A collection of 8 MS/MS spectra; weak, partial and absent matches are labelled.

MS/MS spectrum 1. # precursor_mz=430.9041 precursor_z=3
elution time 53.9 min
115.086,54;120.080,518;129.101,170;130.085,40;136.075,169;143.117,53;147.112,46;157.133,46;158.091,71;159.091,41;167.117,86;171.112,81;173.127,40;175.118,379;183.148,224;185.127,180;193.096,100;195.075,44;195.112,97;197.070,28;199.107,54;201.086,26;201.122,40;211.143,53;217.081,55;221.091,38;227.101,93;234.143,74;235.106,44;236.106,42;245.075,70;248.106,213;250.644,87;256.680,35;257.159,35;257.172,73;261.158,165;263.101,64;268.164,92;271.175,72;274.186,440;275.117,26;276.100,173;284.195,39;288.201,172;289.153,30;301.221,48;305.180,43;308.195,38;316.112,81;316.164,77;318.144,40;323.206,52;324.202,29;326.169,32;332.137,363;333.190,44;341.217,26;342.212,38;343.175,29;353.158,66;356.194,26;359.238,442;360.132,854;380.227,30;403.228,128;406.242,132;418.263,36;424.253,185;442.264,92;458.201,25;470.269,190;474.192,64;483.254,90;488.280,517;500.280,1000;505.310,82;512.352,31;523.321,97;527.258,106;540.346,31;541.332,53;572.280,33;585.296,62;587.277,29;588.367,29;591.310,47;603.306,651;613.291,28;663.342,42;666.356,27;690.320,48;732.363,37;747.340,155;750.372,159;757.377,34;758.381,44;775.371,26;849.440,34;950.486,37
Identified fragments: 175.118 (y1 +R), 288.201 (y2 +I), 359.238 (y3 +A), 488.280 (y4 +E), 603.306 (y5 +D), 750.372 (y6 +F), 849.440 (y7 +V), 950.486 (y8 +T), 171.112 (b2 +GL), 341.217 (b3 +K[+42.0106]), 442.264 (b4 +T), 541.332 (b5 +V), 158.091 (y1-NH3), 271.175 (y2-NH3), 342.212 (y3-NH3), 470.269 (y4-H2O), 585.296 (y5-H2O), 732.363 (y6-H2O), 323.206 (b3-H2O), 424.253 (b4-H2O), 523.321 (b5-H2O), 143.117 (a2), 316.112 (int DEA), 120.080 (F immonium)
Potential peptides: {"GLK[+42.0106]TVFDEAIR": "70%", "[+42.0106]-GLKTVFDEAIR": "20%"}
The fragments leave the site open.
Precursor neutral mass: 1289.690 Da

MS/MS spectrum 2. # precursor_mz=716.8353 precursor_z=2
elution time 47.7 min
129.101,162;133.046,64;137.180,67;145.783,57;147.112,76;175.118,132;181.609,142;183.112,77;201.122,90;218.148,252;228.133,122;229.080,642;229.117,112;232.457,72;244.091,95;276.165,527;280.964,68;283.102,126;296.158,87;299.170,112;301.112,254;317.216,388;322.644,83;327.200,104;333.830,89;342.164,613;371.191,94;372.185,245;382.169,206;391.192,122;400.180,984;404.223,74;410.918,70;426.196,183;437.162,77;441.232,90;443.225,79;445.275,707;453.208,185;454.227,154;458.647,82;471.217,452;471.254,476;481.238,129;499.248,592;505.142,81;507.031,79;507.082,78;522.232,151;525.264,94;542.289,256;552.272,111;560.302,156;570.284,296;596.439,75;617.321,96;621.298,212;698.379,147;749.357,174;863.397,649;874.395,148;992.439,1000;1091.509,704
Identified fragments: 175.118 (y1 +R), 276.165 (y2 +T), 391.192 (y3 +D), 522.232 (y4 +M), 621.298 (y5 +V), 749.357 (y6 +Q), 863.397 (y7 +N), 992.439 (y8 +E), 1091.509 (y9 +V), 229.080 (b2 +[+42.0106]-AD), 342.164 (b3 +I), 441.232 (b4 +V), 471.217 (int VENQ)
Potential peptides: {"[+42.0106]-ADIVENQVMDTR": "85%"}
Modifications: acetylation on the N-terminus
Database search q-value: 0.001
Precursor neutral mass: 1431.656 Da

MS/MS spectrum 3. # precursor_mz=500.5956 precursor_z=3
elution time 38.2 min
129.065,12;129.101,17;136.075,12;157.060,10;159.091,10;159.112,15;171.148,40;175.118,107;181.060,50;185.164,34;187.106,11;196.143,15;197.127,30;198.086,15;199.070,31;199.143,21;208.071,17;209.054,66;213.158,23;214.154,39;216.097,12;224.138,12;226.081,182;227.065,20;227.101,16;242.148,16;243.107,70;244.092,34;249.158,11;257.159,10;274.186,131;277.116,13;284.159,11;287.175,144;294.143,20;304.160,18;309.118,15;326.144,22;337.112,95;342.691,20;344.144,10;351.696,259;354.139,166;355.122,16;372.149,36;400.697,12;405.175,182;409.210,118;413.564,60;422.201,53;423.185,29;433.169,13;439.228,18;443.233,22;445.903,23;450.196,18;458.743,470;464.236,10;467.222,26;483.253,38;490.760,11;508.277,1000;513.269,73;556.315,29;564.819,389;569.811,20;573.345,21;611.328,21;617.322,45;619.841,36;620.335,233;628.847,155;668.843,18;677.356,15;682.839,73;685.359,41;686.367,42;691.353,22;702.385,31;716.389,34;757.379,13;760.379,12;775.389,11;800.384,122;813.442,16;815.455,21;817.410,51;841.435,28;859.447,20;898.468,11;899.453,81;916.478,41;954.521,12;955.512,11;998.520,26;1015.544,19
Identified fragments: 175.118 (y1 +R), 304.160 (y2 +E), 573.345 (y4 +IR), 287.175 (y4++), 702.385 (y5 +E), 351.696 (y5++), 817.410 (y6 +D), 409.210 (y6++), 916.478 (y7 +V), 458.743 (y7++), 1015.544 (y8 +V), 508.277 (y8++), 564.819 (y9++ +I), 628.847 (y10++ +Q), 686.367 (y11++ +N[+0.9840]), 244.092 (b2 +QN[+0.9840]), 372.149 (b3 +Q), 443.233 (y3-NH3), 556.315 (y4-NH3), 685.359 (y5-NH3), 342.691 (y5-H2O++), 800.384 (y6-NH3), 400.697 (y6-NH3++), 898.468 (y7-H2O), 899.453 (y7-NH3), 998.520 (y8-NH3), 619.841 (y10-H2O++), 620.335 (y10-NH3++), 677.356 (y11-H2O++), 226.081 (b2-H2O), 227.065 (b2-NH3), 354.139 (b3-H2O), 355.122 (b3-NH3), 467.222 (b4-H2O), 216.097 (a2), 171.148 (int VV-CO), 185.164 (int IV-CO), 199.143 (int VV), 213.158 (int IV), 214.154 (int QI-CO), 242.148 (int QI), 344.144 (int VDE)
Potential peptides: {"QN[+0.9840]QIVVDEIRER": "60%", "Q[+0.9840]NQIVVDEIRER": "40%"}
The fragments leave the site open.
Precursor neutral mass: 1498.765 Da

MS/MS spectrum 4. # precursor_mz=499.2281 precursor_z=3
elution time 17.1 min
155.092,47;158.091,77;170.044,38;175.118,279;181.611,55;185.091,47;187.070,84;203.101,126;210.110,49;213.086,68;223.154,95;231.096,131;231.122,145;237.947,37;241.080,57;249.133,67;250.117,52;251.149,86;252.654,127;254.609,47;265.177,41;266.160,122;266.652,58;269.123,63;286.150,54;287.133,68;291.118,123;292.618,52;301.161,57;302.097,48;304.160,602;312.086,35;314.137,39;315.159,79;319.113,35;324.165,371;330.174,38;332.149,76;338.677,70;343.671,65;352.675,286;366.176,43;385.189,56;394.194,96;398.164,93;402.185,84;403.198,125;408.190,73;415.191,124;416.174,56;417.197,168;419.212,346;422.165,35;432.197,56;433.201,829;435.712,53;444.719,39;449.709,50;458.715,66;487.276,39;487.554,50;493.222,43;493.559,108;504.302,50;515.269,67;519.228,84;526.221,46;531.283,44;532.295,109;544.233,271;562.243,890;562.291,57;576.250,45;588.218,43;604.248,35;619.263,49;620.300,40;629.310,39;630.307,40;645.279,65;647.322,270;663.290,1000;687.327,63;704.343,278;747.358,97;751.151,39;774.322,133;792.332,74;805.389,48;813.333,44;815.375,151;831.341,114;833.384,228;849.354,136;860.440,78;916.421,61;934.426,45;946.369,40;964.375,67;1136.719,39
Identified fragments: 175.118 (y1 +R), 304.160 (y2 +E), 433.201 (y3 +E), 562.243 (y4 +E), 663.290 (y5 +T), 332.149 (y5++), 792.332 (y6 +E), 849.354 (y7 +G), 964.375 (y8 +D), 266.160 (b2 +KH), 419.212 (b3 +H[+15.9949]), 210.110 (b3++), 532.295 (b4 +L), 266.652 (b4++), 647.322 (b5 +D), 324.165 (b5++), 704.343 (b6 +G), 352.675 (b6++), 833.384 (b7 +E), 417.197 (b7++), 934.426 (b8 +T), 158.091 (y1-NH3), 286.150 (y2-H2O), 287.133 (y2-NH3), 415.191 (y3-H2O), 416.174 (y3-NH3), 544.233 (y4-H2O), 645.279 (y5-H2O), 774.322 (y6-H2O), 831.341 (y7-H2O), 946.369 (y8-H2O), 249.133 (b2-NH3), 402.185 (b3-NH3), 515.269 (b4-NH3), 629.310 (b5-H2O), 315.159 (b5-H2O++), 343.671 (b6-H2O++), 815.375 (b7-H2O), 408.190 (b7-H2O++), 916.421 (b8-H2O), 458.715 (b8-H2O++), 504.302 (a4), 805.389 (a7), 493.222 (p-H2O+++), 187.070 (int GE), 203.101 (int ET-CO), 213.086 (int ET-H2O), 231.096 (int ET), 291.118 (int HH[+15.9949]), 302.097 (int DGE), 519.228 (int HH[+15.9949]LD)
Potential peptides: {"KHH[+15.9949]LDGETEEER": "90%"}
Modifications: oxidation on H3
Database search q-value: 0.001
Precursor neutral mass: 1494.662 Da

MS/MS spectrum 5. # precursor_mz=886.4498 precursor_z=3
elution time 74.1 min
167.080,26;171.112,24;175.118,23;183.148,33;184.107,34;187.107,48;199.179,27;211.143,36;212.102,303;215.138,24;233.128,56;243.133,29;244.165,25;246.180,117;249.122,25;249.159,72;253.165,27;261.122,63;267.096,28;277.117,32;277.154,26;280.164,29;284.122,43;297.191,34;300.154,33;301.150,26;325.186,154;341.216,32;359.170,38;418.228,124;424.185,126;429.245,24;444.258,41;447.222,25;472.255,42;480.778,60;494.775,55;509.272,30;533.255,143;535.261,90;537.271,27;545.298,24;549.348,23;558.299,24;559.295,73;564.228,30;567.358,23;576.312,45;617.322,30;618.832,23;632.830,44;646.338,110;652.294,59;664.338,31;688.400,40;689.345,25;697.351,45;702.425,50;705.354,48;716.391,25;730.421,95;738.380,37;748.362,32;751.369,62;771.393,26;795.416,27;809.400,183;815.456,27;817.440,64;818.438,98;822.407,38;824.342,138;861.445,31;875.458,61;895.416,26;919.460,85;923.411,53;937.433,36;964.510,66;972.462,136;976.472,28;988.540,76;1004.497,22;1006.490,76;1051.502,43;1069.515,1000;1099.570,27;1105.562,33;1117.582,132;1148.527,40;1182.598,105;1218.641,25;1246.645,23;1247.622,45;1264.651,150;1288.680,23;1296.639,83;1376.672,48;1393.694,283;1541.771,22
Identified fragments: 246.180 (y2 +VK), 418.228 (y4 +GD), 533.255 (y5 +D), 646.338 (y6 +I), 809.400 (y7 +Y), 972.462 (y8 +Y), 1069.515 (y9 +P), 535.261 (y9++), 1182.598 (y10 +L), 1296.639 (y11 +N), 1393.694 (y12 +P), 697.351 (y12++), 301.150 (b2 +NK[+58.0055]), 429.245 (b3 +K), 576.312 (b4 +F), 705.354 (b5 +E), 818.438 (b6 +L), 875.458 (b7 +G), 988.540 (b8 +L), 494.775 (b8++), 1117.582 (b9 +E), 559.295 (b9++), 1264.651 (b10 +F), 632.830 (b10++), 738.380 (b12++ +PN), 1051.502 (y9-H2O), 1376.672 (y12-NH3), 284.122 (b2-NH3), 558.299 (b4-H2O), 1099.570 (b9-H2O), 1246.645 (b10-H2O), 1247.622 (b10-NH3), 171.112 (int LG), 183.148 (int LP-CO), 184.107 (int PN-CO), 211.143 (int LP), 212.102 (int PN), 215.138 (int EL-CO), 233.128 (int PY-CO), 243.133 (int EL), 249.122 (int FE-CO), 249.159 (int YI-CO), 261.122 (int PY), 277.117 (int FE), 277.154 (int YI), 300.154 (int ELG), 325.186 (int PNL), 359.170 (int FPN), 424.185 (int PYY), 447.222 (int FELG), 472.255 (int FPNL), 537.271 (int LPYY), 652.294 (int PYYID), 748.362 (int PNLPYY)
Potential peptides: {"NK[+58.0055]KFELGLEFPNLPYYIDGDVK": "70%"}
Precursor neutral mass: 2656.328 Da

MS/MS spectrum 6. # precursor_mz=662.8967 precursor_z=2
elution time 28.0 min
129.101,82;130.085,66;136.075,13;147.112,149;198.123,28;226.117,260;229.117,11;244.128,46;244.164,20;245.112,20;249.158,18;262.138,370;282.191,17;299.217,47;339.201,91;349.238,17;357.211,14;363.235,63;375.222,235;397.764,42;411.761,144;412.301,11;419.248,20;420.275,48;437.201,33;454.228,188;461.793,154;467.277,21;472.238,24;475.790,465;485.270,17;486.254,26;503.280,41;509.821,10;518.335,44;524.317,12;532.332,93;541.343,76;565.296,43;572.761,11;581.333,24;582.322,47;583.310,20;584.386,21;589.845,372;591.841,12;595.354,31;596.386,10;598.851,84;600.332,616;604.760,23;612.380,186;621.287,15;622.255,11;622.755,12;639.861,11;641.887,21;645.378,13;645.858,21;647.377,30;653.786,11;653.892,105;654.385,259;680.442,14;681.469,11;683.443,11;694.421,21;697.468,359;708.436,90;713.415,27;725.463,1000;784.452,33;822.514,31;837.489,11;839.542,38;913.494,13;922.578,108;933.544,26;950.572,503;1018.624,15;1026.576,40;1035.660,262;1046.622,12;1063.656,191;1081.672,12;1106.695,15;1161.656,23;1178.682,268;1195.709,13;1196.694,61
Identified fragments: 147.112 (y1 +K), 262.138 (y2 +D), 375.222 (y3 +I), 503.280 (y4 +Q), 600.332 (y5 +P), 713.415 (y6 +I), 357.211 (y6++), 784.452 (y7 +A), 913.494 (y8 +E), 1026.576 (y9 +I), 1196.694 (y10 +R[+14.0157]), 598.851 (y10++), 299.217 (b2 +KR[+14.0157]), 412.301 (b3 +I), 541.343 (b4 +E), 612.380 (b5 +A), 725.463 (b6 +I), 363.235 (b6++), 822.514 (b7 +P), 411.761 (b7++), 950.572 (b8 +Q), 475.790 (b8++), 1063.656 (b9 +I), 532.332 (b9++), 1178.682 (b10 +D), 589.845 (b10++), 129.101 (y1-H2O), 130.085 (y1-NH3), 244.128 (y2-H2O), 245.112 (y2-NH3), 485.270 (y4-H2O), 486.254 (y4-NH3), 582.322 (y5-H2O), 583.310 (y5-NH3), 282.191 (b2-NH3), 524.317 (b4-NH3), 595.354 (b5-NH3), 708.436 (b6-NH3), 933.544 (b8-NH3), 467.277 (b8-NH3++), 1046.622 (b9-NH3), 1161.656 (b10-NH3), 581.333 (b10-NH3++), 584.386 (a5), 697.468 (a6), 922.578 (a8), 1035.660 (a9), 653.892 (p-H2O++), 654.385 (p-NH3++), 198.123 (int PQ-CO), 226.117 (int PQ), 229.117 (int ID), 339.201 (int IPQ), 454.228 (int PQID)
Potential peptides: {"KR[+14.0157]IEAIPQIDK": "85%"}
Modifications: methylation on R2
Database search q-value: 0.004
Precursor neutral mass: 1323.779 Da

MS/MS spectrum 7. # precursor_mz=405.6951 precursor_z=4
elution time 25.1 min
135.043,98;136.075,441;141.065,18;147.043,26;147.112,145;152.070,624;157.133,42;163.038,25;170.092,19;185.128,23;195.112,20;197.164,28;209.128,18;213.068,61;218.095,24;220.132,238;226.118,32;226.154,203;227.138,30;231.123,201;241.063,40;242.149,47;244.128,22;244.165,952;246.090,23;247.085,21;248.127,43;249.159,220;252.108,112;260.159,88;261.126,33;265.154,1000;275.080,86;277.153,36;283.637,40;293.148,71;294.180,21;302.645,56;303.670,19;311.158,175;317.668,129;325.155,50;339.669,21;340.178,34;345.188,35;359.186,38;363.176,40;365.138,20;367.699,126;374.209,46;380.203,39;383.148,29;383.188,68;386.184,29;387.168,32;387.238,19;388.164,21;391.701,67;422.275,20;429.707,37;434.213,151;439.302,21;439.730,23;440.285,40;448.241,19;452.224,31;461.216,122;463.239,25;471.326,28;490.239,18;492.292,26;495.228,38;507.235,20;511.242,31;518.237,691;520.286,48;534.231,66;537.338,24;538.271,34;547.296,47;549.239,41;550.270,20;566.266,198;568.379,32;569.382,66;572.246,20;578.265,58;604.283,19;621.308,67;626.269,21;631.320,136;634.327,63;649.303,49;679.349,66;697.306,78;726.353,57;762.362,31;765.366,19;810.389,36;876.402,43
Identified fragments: 147.112 (y1 +K), 244.165 (y2 +P), 461.216 (y4 +GC[+57.0215]), 518.237 (y5 +G), 631.320 (y6 +L), 762.362 (y7 +M), 876.402 (y8 +N), 277.153 (b2 +YI), 429.707 (b7++), 495.228 (b8++ +M), 226.154 (y2-H2O), 227.138 (y2-NH3), 386.184 (y3-H2O), 387.168 (y3-NH3), 726.353 (b6-H2O), 249.159 (a2), 810.389 (p++), 275.080 (int GGC[+57.0215]), 388.164 (int LGGC[+57.0215]), 136.075 (Y immonium)
Potential peptides: {"YIADKH[+15.9949]NMLGGC[+57.0215]PK": "40%"}
Precursor neutral mass: 1618.751 Da

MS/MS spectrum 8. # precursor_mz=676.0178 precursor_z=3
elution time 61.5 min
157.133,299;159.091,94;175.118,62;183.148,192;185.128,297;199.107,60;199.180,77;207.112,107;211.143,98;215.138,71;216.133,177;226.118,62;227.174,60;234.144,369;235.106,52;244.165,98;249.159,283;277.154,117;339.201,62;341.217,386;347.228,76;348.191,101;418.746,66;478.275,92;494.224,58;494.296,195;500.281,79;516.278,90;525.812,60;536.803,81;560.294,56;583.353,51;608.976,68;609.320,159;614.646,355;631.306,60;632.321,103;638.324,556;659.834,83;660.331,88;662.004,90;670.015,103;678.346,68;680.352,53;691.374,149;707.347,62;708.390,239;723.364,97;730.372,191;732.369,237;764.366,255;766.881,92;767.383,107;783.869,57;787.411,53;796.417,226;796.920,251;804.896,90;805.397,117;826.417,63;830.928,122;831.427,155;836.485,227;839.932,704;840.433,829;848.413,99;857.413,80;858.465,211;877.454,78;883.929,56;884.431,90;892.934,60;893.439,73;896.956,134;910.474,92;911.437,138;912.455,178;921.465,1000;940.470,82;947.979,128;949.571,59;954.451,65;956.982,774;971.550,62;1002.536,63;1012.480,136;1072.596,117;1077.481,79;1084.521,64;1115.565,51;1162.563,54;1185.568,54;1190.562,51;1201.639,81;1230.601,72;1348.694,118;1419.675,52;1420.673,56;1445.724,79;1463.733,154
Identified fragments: none made
Potential peptides: no peptide assigned
Precursor neutral mass: 2025.032 Da

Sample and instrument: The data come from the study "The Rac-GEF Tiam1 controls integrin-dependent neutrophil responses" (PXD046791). Organism: Mus musculus. The study asks how the Rac-GEF Tiam1 controls neutrophil adhesion, migration and effector responses. Proteins binding nucleotide-free GST-Rac1-G15A were pulled down from fMLP-stimulated wild type and Tiam1 knockout mouse neutrophils and identified by mass spectrometry. Conditions of this sample: material: neutrophils; treatment: fMLP; bait GST-Rac1-G15A; extract: GST-Rac1-G15A pull-down, high-pH reversed-phase fractions. The digestion used trypsin. Mass spectrometer: Orbitrap Fusion Lumos. Fragmentation method: HCD.